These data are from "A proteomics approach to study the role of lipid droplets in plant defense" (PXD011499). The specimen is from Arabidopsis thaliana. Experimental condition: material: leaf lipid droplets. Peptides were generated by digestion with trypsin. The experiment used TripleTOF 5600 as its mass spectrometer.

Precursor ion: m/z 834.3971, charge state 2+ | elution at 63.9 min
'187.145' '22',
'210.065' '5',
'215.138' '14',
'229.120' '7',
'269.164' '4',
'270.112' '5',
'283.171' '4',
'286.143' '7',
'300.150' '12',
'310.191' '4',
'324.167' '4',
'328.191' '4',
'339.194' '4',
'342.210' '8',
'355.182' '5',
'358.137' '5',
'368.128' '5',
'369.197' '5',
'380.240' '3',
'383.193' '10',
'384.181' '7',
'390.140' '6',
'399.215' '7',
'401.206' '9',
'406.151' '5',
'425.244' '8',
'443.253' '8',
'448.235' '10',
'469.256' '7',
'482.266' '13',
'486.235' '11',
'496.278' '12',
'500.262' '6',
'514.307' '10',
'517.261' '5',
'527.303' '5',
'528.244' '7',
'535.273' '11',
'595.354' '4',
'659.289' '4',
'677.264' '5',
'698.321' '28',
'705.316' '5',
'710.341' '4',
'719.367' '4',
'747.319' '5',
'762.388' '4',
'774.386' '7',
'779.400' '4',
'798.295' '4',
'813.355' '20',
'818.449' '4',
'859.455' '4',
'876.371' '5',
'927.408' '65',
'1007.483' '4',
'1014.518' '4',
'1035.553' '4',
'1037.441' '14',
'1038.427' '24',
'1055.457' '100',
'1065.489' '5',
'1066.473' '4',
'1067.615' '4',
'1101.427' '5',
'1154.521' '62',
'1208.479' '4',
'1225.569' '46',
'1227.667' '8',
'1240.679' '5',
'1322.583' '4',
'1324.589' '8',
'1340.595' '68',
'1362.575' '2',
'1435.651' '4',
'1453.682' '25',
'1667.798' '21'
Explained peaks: 448.235 [y3 +C(cam)LR]; 535.273 [y4 +S]; 698.321 [y5 +Y]; 813.355 [y6 +D]; 927.408 [y7 +N]; 1055.457 [y8 +Q]; 1154.521 [y9 +V]; 1225.569 [y10 +A]; 1340.595 [y11 +D]; 1453.682 [y12 +L]; 215.138 [b2 +TL]; 443.253 [b4 +LD]; 517.261 [y4-H2O]; 1037.441 [y8-H2O]; 1038.427 [y8-NH3]; 1322.583 [y11-H2O]; 1435.651 [y12-H2O]; 425.244 [b4-H2O]; 496.278 [b5-H2O]; 595.354 [b6-H2O]; 1362.575 [b12-H2O]; 187.145 [a2]; 229.120 [internal-LD]; 286.143 [internal-DAV]; 358.137 [internal-QND]
Candidate: TLLDAVQNDYSC(cam)LR (0.99)
Mods: carbamidomethylation on C12
Calculated monoisotopic mass: 1666.7985 Da
Precursor error: -11.3 ppm
Matched intensity: 65%
Bond coverage: 10 of 13
Order not shown by the fragments: T1-L2, C12-R14